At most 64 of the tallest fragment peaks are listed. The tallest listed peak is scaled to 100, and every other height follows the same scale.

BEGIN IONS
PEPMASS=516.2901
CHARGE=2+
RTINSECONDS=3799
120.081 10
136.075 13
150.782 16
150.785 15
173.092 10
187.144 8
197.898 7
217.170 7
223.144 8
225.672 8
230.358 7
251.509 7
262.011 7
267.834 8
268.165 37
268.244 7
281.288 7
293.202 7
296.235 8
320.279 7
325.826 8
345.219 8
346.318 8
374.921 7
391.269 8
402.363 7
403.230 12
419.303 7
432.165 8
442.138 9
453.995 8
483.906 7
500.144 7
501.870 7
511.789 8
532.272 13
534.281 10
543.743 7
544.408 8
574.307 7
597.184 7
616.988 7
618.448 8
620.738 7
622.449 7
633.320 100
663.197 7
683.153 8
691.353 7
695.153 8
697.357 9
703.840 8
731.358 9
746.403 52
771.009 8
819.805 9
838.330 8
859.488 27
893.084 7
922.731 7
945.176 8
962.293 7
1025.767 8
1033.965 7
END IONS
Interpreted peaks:
633.320: y5
746.403: y6
268.165: b3-18
859.488: y7
532.272: y4
403.230: y3
173.092: b2
Best candidate: ATLITEVER
How sure: 0.99
Mods: none
Elemental formula: C44H78N12O16
Monoisotopic mass: 1030.5659 Da
Mass error: -0.2 ppm
Intensity explained: 35%
Backbone bonds with an ion: 5 of 8
Residues whose order the peaks leave open: A1-T2, V7-R9

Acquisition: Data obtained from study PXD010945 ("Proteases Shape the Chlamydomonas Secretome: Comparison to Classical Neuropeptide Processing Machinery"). The sample under study is from Chlamydomonas reinhardtii. Sample conditions: material: soluble secretome of mating gametes; extract: SDS-PAGE gel slice, tryptic digest. Digestion of the proteins employed trypsin. Recorded on Orbitrap Fusion.